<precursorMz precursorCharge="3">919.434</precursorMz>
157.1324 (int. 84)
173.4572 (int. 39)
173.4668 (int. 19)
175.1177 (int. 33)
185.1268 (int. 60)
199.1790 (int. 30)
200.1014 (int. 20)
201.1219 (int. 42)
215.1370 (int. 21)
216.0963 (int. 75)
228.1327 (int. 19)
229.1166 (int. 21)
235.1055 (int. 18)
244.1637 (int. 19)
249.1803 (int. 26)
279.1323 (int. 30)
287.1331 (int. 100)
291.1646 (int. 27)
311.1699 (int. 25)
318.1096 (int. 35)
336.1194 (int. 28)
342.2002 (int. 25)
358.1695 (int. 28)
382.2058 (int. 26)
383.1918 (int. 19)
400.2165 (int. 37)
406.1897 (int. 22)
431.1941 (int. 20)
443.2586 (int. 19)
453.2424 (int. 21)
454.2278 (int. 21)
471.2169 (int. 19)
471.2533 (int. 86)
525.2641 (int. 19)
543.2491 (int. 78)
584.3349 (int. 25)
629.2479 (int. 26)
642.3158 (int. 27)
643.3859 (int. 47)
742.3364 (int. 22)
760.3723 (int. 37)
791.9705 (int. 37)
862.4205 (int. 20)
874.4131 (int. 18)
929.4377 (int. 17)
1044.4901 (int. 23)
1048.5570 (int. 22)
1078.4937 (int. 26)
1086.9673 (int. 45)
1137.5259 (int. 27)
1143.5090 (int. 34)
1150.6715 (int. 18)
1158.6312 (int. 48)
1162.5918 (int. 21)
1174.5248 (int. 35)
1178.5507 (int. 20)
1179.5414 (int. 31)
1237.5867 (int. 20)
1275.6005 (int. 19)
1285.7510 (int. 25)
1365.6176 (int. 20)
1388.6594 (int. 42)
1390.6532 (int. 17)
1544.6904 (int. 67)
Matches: {"AISQAIGEAQQDPC[Carbamidomethyl]IMNTWVHDGSK": "good, 90%"}
Chemical formula: C116H182N34O40S2
Calculated mass: 2755.2694 Da
Matched intensity: 42%
Cleavages seen: 11 of 24
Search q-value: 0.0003
Measured neutral mass: 2755.280 Da
Annotation: internal-SQA = 287.13; b(5) = 471.25; a(2) = 157.13; y(5) = 543.25; y(13) = 1544.69; b(2) = 185.13; y(19)++ = 1086.97; b(4) = 400.22; y(10) = 1174.52; y(20)++ = 1143.51; y(3) = 291.16; y(6) = 642.32; b(4)-H2O = 382.21; b(6) = 584.33; y(4) = 406.19; b(5)-H2O = 453.24; b(5)-NH3 = 454.23; a(5) = 443.26; b(4)-NH3 = 383.19; a(3) = 244.16; y(8) = 929.44

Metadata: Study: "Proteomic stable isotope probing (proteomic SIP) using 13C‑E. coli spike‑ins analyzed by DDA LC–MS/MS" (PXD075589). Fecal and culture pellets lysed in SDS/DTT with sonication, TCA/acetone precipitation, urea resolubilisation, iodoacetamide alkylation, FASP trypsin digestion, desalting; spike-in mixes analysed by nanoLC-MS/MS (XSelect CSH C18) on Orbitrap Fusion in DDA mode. Proteins were digested with trypsin. The mass spectrometer used was Orbitrap Fusion, with HCD as the fragmentation method.